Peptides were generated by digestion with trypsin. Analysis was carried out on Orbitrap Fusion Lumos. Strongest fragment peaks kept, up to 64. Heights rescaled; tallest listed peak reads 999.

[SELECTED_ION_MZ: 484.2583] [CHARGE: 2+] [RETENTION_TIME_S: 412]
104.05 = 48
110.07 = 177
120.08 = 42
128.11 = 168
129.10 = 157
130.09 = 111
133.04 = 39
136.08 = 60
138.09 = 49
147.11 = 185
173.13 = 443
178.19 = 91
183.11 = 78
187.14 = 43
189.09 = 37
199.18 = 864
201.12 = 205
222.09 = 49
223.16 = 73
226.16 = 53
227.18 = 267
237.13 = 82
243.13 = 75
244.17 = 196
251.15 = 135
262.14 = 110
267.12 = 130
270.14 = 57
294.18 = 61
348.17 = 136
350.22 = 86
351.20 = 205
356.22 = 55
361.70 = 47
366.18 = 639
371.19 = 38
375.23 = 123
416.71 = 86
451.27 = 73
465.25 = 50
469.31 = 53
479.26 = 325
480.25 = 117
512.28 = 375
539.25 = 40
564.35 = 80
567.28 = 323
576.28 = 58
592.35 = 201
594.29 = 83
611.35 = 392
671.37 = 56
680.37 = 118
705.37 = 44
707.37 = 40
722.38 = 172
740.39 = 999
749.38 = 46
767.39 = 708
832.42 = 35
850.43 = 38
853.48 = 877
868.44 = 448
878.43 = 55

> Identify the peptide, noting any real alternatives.
VTSLSEGFK
Assignment confidence: 0.99

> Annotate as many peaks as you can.
767.39 y7, 868.44 y8, 173.13 a2, 567.28 y5, 201.12 b2, 351.20 y3, 147.11 y1, 129.10 y1-H2O, 680.37 y6, 130.09 y1-NH3, 183.11 b2-H2O, 294.18 y2, 270.14 b3-H2O, 749.38 y7-H2O, 120.08 imm. F, 850.43 y8-H2O